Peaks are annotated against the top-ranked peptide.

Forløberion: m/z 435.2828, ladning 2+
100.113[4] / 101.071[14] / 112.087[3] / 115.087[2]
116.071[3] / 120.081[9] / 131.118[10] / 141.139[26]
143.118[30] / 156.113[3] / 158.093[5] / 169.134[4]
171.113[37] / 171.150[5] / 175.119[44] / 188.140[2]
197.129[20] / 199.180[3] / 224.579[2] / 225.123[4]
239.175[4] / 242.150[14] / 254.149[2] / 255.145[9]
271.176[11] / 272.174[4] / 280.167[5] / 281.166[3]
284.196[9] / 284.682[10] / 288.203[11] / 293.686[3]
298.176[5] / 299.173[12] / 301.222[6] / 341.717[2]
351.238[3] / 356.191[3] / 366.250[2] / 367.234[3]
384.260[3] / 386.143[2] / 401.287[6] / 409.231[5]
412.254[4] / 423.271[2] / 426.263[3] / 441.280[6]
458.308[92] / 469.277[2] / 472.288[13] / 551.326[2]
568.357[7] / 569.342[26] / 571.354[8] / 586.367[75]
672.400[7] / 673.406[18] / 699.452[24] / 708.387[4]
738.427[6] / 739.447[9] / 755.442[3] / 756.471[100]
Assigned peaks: y1+ +R = 175.119; y2+ +L = 288.203; y3+ +L = 401.287; y4+ +G = 458.308; y5+ +Q = 586.367; y5++ = 293.686; y6+ +L = 699.452; y7+ +G = 756.471; b2+ +LG = 171.113; b3+ +L = 284.196; b4+ +Q = 412.254; b5+ +G = 469.277; y1-NH3+ = 158.093; y2-NH3+ = 271.176; y3-NH3+ = 384.260; y4-NH3+ = 441.280; y5-NH3+ = 569.342; y6-NH3++ = 341.717; y7-NH3+ = 739.447; a2+ = 143.118; internal-LQ = 242.150; internal-GLQ = 299.173; internal-GLQG = 356.191; imm Q = 101.071; imm R-NH3 = 112.087
ID: LGLQGLLR (almost certain, 99%)
Formula: C39H72N12O10 | Calculated mass: 868.5494 Da | Precursor error: +1.8 ppm | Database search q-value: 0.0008 | Observed mass: 868.551 Da

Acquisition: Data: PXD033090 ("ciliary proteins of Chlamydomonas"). In terms of species, the sample is from Chlamydomonas reinhardtii. Recorded for this sample: strain: 21gr (CC-1690, mt+); genotype: wild type; material: cilia. Cleaved with trypsin. Instrument: Q Exactive HF, HCD.